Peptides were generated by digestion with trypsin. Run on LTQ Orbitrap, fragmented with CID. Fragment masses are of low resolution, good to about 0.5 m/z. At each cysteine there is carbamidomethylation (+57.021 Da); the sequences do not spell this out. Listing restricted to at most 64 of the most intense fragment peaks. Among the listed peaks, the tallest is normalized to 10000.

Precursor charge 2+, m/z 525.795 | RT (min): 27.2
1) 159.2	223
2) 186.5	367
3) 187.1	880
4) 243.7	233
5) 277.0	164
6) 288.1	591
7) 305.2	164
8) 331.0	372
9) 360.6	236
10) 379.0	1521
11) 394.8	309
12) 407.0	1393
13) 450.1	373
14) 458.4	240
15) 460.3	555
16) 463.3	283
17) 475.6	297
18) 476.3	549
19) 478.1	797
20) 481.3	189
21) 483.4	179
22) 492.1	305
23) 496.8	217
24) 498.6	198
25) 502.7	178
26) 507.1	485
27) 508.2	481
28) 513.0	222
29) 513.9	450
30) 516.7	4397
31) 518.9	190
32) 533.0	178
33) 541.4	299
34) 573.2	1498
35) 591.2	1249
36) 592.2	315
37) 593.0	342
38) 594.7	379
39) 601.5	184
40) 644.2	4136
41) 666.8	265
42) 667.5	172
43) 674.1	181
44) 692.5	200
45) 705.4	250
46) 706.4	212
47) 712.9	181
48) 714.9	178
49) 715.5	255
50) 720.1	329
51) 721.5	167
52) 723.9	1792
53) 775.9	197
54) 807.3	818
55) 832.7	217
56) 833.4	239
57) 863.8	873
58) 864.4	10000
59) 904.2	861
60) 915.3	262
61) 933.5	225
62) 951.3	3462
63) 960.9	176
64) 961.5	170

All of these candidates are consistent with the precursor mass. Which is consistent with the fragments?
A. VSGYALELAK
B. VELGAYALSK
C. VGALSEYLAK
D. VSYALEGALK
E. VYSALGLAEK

Candidate A, VSGYALELAK. b and y ions that find a matching peak: 16 for A, 3 for B, 6 for C, 7 for D and 7 for E.

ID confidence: firm, 99%
Ions assigned: y(3) 331.0 | y(4) 460.3 | y(5) 573.2 | y(6) 644.2 | y(7) 807.3 | y(8) 864.4 | y(9) 951.3 | y(9)++ 476.3 | b(2) 187.1 | b(4) 407.0 | b(5) 478.1 | b(6) 591.2 | b(7) 720.1 | b(8) 833.4 | b(9) 904.2 | y(9)-H2O 933.5 | a(4) 379.0 | a(5) 450.1 | p-H2O++ 516.7 | b(6) isotope 592.2